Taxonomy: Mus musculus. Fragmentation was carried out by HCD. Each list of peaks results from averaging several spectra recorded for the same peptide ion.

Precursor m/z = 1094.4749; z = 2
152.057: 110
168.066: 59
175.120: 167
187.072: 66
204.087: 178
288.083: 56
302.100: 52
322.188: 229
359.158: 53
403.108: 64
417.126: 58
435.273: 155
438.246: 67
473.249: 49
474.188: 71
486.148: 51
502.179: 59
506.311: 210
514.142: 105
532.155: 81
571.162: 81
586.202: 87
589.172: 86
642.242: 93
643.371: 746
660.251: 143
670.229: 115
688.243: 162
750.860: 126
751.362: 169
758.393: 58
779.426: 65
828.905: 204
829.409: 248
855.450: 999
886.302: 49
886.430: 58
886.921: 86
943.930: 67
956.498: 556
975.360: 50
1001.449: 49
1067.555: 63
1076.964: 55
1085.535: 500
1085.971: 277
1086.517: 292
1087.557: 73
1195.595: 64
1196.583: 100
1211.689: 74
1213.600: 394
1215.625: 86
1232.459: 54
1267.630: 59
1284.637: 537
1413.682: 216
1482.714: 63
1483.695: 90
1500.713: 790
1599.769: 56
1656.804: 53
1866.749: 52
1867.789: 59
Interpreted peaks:
175.120 y1
322.188 y2
435.273 y3
506.311 y4
643.371 y5
758.393 y6
855.450 y7
956.498 y8
1085.535 y9
1213.600 y10
1284.637 y11
1413.682 y12
1500.713 y13
750.860 y13 2+
1599.769 y14
1656.804 y15
828.905 y15 2+
943.930 y17 2+
1001.449 y18 2+
187.072 b2
302.100 b3
417.126 b4
532.155 b5
589.172 b6
688.243 b7
975.360 b10
1232.459 b12
1195.595 y10-H2O
1196.583 y10-NH3
1482.714 y13-H2O
1483.695 y13-NH3
514.142 b5-H2O
571.162 b6-H2O
670.229 b7-H2O
886.302 b9-H2O
660.251 a7
1085.971 parent-NH3 2+
288.083 internal-DDG
359.158 internal-QET
403.108 internal-DDDG
751.362 y13 2+ 13C
829.409 y15 2+ 13C
Sequence: GEDDDGVSEAQETPDHAIFR (99%)
Mods: none
Chemical formula: C90H134N26O38
Theoretical neutral mass: 2186.9352 Da
Bond coverage: 18 of 19
Source protein: Adipocyte enhancer-binding protein 1 (Aebp1, Q640N1)
Order not shown by the fragments: G1-E2